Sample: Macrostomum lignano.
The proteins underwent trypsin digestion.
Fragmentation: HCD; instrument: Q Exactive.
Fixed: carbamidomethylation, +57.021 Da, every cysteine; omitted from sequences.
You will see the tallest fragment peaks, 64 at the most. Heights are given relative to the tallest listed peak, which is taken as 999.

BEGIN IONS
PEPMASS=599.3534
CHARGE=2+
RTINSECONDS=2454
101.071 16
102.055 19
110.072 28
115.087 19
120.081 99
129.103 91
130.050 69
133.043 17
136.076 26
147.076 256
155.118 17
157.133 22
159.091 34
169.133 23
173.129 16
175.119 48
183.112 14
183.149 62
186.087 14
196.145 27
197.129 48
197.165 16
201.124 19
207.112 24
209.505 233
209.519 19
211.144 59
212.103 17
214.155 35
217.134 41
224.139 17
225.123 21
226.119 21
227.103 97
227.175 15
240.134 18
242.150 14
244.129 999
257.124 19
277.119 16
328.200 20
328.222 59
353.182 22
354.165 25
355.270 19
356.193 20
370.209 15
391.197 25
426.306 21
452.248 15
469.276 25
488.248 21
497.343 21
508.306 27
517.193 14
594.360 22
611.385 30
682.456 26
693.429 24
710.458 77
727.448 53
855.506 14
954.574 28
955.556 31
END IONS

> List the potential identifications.
KLLAANVPFPQ (prob. 99%)

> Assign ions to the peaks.
  244.129 y(2)
  147.076 y(1)
  120.081 imm F
  227.103 y(2)-NH3
  710.458 b(7)
  130.050 y(1)-NH3
  197.129 int VP
  611.385 b(6)
  954.574 b(9)
  682.456 a(7)
  469.276 b(9)-NH3 2+
  391.197 y(3)
  693.429 b(7)-NH3
  169.133 int VP-CO
  594.360 b(6)-NH3
  226.119 y(2)-H2O
  426.306 b(4)
  488.248 y(4)
  497.343 b(5)
  356.193 int AANV
  257.124 int AAN
  355.270 b(3)
  101.071 imm Q
  370.209 int LAAN
  227.175 int LL
  186.087 int AN

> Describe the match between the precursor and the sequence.
m/z calculated: 599.3531. Resulting error: +0.4 ppm.

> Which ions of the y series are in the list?
y1, y2, y3 and y4.

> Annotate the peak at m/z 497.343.
Assignment for m/z 497.343: b(5), i.e. the first 5 residues (KLLAA), charge 1+.

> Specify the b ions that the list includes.
b3, b4, b5, b6, b7 and b9.